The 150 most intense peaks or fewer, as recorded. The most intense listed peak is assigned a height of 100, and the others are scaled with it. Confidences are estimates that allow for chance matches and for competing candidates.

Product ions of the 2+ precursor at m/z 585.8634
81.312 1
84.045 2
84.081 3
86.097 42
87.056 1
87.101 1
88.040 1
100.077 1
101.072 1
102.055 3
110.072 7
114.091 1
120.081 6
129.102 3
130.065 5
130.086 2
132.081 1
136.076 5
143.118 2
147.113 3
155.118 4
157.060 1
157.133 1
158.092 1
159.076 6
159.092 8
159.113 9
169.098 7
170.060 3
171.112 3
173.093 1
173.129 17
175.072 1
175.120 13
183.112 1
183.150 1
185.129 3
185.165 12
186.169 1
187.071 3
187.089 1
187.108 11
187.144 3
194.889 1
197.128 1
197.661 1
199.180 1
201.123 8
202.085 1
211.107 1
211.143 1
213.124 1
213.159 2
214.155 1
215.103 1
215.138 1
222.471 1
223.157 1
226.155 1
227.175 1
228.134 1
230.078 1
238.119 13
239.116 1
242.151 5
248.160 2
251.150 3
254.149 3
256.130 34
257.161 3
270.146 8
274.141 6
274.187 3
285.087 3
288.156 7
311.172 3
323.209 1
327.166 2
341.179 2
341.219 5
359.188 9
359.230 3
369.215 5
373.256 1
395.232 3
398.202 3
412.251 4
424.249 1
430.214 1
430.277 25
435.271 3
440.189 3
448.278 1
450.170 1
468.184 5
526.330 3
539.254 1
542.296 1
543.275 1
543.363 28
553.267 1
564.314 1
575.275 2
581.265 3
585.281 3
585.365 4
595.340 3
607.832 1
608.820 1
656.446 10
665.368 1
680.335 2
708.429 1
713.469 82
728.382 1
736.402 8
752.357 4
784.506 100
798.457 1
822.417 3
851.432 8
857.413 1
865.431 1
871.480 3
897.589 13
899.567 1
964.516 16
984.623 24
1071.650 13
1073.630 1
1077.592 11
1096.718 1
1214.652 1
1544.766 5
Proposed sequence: VSSIAGILGVVR
Est. probability: 0.99
Formula: C52H95N15O15
Matched intensity: 65%
Source protein: SAC domain-containing protein (SMACR_01583, A0A8S9A2D9)
Organism: Sordaria macrospora
Residues the ladder does not order: none
Peak annotations: 86.097 (L/I immonium) | 87.101 (L/I immonium iso1) | 143.118 (internal GI-CO) | 157.060 (internal SS-H2O) | 157.133 (internal IA-CO) | 158.092 (y1-NH3) | 159.113 (a2) | 169.098 (b2-H2O) | 171.112 (internal GI) | 173.129 (internal SI-CO) | 175.072 (internal SS) | 175.120 (y1) | 183.112 (internal SI-H2O) | 185.129 (internal IA) | 187.108 (b2) | 199.180 (internal IL-CO) | 201.123 (internal SI) | 227.175 (internal IL) | 242.151 (internal IAG) | 256.130 (b3-H2O) | 257.161 (y2-NH3) | 270.146 (internal SSI-H2O) | 274.141 (b3) | 274.187 (y2) | 288.156 (internal SSI) | 341.219 (internal GILG) | 369.215 (b4-H2O) | 373.256 (y3) | 430.277 (y4) | 526.330 (y5-NH3) | 543.363 (y5) | 656.446 (y6) | 713.469 (y7) | 784.506 (y8) | 897.589 (y9) | 984.623 (y10) | 1071.650 (y11)

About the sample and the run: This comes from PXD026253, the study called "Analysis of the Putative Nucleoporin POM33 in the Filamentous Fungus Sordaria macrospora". The sample was prepared from Sordaria macrospora. Sample details: material: mycelium; medium: biomalt maize medium (BMM), liquid; time: 3 days growth; extract: anti-TagRFP-T pulldown, in-gel tryptic digest. Protease: trypsin. Instrument: Q Exactive HF. Note that fragments of known charge are reported as if singly charged.